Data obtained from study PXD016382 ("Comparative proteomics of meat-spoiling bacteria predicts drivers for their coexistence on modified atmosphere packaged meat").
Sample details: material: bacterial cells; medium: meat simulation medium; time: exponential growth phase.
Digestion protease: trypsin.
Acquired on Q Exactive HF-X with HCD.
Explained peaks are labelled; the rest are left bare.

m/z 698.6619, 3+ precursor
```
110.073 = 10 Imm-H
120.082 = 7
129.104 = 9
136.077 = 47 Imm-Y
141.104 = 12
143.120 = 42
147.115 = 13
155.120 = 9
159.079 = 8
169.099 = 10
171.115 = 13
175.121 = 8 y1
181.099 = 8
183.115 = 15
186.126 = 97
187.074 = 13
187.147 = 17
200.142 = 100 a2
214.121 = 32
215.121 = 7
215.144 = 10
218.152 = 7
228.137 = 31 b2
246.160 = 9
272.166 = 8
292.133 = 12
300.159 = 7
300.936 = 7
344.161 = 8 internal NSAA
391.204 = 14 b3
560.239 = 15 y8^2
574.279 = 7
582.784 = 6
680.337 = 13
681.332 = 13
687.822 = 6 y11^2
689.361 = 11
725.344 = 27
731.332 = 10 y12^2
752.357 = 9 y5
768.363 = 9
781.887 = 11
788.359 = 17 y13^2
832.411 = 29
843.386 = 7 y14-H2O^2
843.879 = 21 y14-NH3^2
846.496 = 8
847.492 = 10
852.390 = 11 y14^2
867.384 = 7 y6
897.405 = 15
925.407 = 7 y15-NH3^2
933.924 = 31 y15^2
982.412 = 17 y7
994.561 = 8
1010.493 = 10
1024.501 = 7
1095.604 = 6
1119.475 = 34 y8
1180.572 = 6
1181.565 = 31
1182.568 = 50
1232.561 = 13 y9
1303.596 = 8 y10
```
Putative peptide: NLYQNSAAIHDDNWNYR
Certainty: 0.99
Mods: none
Cleavages seen: 12 of 16
Residues whose order the peaks leave open: N1-L2, N13-Y16